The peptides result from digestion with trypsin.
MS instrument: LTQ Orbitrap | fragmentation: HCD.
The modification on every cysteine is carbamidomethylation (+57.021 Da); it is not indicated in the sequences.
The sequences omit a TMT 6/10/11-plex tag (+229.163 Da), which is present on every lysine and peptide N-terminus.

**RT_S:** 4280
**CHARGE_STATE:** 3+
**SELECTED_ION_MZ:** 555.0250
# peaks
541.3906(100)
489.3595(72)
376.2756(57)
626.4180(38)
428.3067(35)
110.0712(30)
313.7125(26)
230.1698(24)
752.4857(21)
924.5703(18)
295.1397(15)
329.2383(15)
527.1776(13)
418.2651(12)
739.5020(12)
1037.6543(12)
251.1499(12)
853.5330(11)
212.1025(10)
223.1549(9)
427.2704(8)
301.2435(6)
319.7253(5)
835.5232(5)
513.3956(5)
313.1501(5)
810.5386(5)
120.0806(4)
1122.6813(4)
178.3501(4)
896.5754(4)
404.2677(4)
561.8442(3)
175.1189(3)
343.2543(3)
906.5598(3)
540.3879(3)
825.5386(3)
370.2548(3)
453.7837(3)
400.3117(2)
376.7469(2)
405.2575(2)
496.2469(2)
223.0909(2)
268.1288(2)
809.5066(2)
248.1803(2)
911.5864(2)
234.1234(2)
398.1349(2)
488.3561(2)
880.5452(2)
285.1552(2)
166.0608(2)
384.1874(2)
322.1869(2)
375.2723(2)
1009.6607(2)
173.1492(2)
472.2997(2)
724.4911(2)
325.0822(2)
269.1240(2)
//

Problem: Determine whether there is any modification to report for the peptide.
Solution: No modification to report.

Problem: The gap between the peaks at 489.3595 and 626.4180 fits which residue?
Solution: It works out to 137.0585, which fits histidine (H) (residue mass 137.0589).

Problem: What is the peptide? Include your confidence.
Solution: VVLPNTALHLK (near certain)

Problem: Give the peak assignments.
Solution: 541.3906 (b3), 489.3595 (y2), 376.2756 (y1), 626.4180 (y3), 428.3067 (b2), 110.0712 (immonium H), 313.7125 (y3++), 230.1698 (intact tag), 752.4857 (b5), 924.5703 (b7), 295.1397 (int(PNT-H2O)), 329.2383 (b1), 739.5020 (y4), 1037.6543 (b8), 251.1499 (int(LH)), 853.5330 (b6), 212.1025 (int(PN)), 223.1549 (int(LH-CO)), 301.2435 (a1), 835.5232 (b6-H2O), 513.3956 (a3), 313.1501 (int(PNT)), 810.5386 (y5), 1122.6813 (y8), 896.5754 (a7), 561.8442 (y8++), 906.5598 (b7-H2O), 825.5386 (a6), 370.2548 (y4++), 400.3117 (a2), 911.5864 (y6), 384.1874 (int(PNTA)), 322.1869 (int(ALH)), 1009.6607 (a8), 724.4911 (a5)